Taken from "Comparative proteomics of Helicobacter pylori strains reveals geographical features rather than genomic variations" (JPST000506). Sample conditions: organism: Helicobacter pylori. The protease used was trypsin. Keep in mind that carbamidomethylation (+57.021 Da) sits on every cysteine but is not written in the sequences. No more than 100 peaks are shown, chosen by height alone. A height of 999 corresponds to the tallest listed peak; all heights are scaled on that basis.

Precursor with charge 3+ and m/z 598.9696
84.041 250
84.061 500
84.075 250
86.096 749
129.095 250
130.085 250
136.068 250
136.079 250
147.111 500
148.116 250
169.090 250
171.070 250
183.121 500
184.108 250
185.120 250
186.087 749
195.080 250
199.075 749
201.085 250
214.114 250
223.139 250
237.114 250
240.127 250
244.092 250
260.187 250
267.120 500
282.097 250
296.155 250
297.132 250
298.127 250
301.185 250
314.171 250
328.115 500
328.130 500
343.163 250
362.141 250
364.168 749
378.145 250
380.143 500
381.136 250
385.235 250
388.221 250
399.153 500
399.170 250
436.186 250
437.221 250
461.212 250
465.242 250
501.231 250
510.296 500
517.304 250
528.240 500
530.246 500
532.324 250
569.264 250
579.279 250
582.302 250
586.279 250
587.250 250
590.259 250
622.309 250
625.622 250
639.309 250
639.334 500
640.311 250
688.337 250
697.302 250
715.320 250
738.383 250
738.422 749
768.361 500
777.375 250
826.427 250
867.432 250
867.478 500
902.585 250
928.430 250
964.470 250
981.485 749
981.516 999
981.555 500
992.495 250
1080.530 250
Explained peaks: Imm-L/I at 86.10, y1-17 at 130.09, y1 at 147.11, b2-18 at 199.08, EAL internal at 314.17, b3-18 at 328.12, ESY internal at 380.14, b4-18 at 399.15, y4 at 510.30, b5 at 530.25, b6-18 at 569.26, y5-17 at 622.31, y5 at 639.33, b7-18 at 697.30, b7 at 715.32, y7 at 867.43, b9 at 928.43, y8-17 at 964.47, y8 at 981.49, y9 at 1080.53
Proposed sequence: ESEALGQVNEVESYLK
Estimated probability: 90%
Intensity explained: 29%
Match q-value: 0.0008
Organism: Helicobacter pylori
Measured neutral mass: 1793.887 Da